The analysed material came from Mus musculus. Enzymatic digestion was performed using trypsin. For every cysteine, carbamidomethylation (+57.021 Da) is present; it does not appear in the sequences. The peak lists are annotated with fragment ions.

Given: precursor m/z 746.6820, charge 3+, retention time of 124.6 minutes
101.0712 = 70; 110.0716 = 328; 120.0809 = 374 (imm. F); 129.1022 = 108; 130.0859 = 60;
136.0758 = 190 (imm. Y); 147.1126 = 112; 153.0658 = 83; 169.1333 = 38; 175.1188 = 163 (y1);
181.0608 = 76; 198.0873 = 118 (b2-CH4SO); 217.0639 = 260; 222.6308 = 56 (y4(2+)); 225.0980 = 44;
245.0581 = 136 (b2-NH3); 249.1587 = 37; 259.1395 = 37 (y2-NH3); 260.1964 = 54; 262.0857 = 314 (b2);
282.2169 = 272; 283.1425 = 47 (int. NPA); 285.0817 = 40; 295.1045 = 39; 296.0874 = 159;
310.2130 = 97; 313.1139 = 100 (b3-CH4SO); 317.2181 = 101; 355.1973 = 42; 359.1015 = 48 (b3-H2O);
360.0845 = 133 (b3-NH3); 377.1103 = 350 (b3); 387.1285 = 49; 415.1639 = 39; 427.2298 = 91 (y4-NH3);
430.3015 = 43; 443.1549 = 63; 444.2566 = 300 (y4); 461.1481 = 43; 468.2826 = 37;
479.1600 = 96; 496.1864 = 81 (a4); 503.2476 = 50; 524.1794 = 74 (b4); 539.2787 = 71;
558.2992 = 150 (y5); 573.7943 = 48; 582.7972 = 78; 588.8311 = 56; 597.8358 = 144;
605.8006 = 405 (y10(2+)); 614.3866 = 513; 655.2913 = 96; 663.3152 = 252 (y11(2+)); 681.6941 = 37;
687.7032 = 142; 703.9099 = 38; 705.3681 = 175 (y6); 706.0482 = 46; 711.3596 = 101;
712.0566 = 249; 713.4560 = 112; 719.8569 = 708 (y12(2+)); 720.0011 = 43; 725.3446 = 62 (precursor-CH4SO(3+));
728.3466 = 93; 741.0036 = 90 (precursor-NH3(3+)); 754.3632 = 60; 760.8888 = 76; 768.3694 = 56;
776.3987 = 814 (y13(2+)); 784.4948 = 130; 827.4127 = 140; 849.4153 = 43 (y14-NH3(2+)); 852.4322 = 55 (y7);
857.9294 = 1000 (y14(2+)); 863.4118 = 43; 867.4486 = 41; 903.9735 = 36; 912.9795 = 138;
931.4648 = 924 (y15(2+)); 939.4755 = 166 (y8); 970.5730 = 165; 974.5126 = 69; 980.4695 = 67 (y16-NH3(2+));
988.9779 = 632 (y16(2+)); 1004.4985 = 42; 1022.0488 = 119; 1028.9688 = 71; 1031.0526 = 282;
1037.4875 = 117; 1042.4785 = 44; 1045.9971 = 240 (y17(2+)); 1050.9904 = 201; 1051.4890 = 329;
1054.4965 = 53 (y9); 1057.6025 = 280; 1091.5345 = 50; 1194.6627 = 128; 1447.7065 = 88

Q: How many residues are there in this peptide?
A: A total of 18 residues.

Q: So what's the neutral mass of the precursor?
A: The value is 2237.024 Da, the product of (m/z − 1.00728) and 3.

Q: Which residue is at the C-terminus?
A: Arginine, R.

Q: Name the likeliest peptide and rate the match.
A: M[Oxidation]NDFYILDRDSFFNPATR
Probability: 99%